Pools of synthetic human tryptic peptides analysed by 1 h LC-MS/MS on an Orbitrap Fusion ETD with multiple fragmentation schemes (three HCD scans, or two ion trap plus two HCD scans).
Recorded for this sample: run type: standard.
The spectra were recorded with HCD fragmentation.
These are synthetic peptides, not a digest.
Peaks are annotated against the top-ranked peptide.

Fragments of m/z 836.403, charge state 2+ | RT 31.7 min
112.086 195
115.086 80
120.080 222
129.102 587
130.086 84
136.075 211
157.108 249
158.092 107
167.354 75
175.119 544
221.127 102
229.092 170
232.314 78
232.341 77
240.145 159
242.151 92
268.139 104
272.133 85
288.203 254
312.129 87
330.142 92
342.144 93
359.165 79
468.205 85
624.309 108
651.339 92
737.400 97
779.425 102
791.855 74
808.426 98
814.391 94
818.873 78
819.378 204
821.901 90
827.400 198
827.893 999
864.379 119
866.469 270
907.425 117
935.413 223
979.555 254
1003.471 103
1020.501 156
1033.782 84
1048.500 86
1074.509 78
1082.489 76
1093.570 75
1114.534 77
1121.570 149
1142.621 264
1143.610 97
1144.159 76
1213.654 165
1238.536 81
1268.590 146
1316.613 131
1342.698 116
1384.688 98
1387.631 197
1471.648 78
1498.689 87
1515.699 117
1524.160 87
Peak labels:
* 175.119 = y1
* 624.309 = y5
* 737.400 = y6
* 808.426 = y7
* 1082.489 = y9
* 1316.613 = y11
* 1387.631 = y12
* 1515.699 = y13
* 864.379 = b7
* 935.413 = b8
* 468.205 = b8(2+)
* 1048.500 = b9
* 157.108 = y1-H2O
* 158.092 = y1-NH3
* 272.133 = y2-NH3
* 359.165 = y3-NH3
* 1498.689 = y13-NH3
* 268.139 = b2-NH3
* 907.425 = a8
* 1020.501 = a9
* 827.400 = parent-H2O(2+)
* 827.893 = parent-NH3(2+)
* 112.086 = imm. R-NH3
* 120.080 = imm. F
Best match: RQASFC(cam)NAITFSNR (99%)
Molecular formula: C70H110N24O22S | Theoretical neutral mass: 1670.7947 Da | Matched intensity: 46% | Bond coverage: 8 of 13 | Observed mass: 1670.791 Da | Order taken from the database: S4-F5, C6-N7, T10-N13